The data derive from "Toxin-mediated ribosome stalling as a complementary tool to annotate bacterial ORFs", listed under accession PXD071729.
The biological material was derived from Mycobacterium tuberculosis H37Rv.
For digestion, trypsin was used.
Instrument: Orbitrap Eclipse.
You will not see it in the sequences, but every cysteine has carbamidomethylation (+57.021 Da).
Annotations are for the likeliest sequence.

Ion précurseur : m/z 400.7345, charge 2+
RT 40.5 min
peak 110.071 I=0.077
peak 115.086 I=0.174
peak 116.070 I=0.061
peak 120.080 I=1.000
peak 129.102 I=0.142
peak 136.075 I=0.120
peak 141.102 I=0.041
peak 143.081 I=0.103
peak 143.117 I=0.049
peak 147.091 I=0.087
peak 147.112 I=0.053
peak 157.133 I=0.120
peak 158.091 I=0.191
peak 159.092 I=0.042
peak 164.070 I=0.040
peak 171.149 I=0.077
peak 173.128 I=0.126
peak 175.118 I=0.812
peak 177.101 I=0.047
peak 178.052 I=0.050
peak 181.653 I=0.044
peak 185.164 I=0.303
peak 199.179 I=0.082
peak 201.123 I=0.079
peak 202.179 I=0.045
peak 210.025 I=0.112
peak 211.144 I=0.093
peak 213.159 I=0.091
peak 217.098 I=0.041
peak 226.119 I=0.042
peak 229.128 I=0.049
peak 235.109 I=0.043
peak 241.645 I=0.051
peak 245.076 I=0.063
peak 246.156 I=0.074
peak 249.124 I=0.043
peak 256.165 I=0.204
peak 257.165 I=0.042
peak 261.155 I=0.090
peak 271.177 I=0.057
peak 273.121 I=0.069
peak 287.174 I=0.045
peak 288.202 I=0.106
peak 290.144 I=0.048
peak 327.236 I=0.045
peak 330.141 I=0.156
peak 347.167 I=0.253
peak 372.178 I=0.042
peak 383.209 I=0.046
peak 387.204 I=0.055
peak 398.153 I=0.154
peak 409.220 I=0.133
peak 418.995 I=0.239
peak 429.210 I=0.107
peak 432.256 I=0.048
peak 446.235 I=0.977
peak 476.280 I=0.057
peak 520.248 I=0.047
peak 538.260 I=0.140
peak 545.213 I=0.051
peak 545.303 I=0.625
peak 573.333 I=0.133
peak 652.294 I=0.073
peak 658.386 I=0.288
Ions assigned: y1 +R at 175.118, y2 +D at 290.144, y3 +G at 347.167, y4 +V at 446.235, y5 +V at 545.303, y6 +L at 658.386, b2 +AA at 143.081, b3 +L at 256.165, y1-NH3 at 158.091, y2-NH3 at 273.121, y3-NH3 at 330.141, y4-NH3 at 429.210, a2 at 115.086, internal-LV-CO at 185.164, internal-LV at 213.159
First choice: AALVVGDR - 99%
Molecular formula: C34H61N11O11; Calculated monoisotopic mass: 799.4552 Da; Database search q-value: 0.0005; Protein match: D-glycerol 3-phosphate phosphatase (Rv1692, O33194); Organism: Mycobacterium tuberculosis; Measured neutral mass: 799.454 Da